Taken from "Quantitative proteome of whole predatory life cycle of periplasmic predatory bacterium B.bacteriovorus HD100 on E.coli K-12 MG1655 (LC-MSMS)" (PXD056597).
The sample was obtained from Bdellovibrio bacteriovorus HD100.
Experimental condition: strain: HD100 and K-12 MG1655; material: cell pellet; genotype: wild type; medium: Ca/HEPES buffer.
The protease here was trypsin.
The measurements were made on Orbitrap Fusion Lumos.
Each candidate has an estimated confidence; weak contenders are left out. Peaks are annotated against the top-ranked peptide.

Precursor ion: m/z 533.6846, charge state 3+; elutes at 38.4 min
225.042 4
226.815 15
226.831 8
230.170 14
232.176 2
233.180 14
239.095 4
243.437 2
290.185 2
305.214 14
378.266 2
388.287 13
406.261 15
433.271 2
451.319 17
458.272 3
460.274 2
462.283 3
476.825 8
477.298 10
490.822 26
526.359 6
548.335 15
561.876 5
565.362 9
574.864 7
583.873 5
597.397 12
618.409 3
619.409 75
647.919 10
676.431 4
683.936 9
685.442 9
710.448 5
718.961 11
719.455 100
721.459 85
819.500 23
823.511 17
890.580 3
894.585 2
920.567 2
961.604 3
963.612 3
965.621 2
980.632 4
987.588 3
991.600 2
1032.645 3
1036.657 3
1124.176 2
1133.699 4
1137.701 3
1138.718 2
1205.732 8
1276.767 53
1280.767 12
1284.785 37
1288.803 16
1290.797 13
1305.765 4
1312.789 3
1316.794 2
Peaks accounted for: 305.214 = tag ion, 378.266 = a1, 406.261 = b1, 451.319 = y1, 477.298 = b2, 490.822 = b4 2+, 526.359 = y4 2+, 548.335 = b3, 561.876 = y5 2+, 574.864 = b6 2+, 597.397 = y6 2+, 619.409 = y3, 963.612 = b4-NH3, 980.632 = b4
Likeliest peptide: [TMTpro]-TAAK[TMTpro]PAK[TMTpro] - very high
Mods: a TMTpro tag on the N-terminus, a TMTpro tag on K4 and a TMTpro tag on K7
Chemical formula: C54[13C]21H130N12[15N]6O18
Intensity explained: 27%
Cleavages seen: 5 of 6
Protein: Co-chaperonin GroES (groES, Q6MI28)
Organism: Bdellovibrio bacteriovorus
Observed mass: 1598.032 Da
Order not shown by the fragments: P5-A6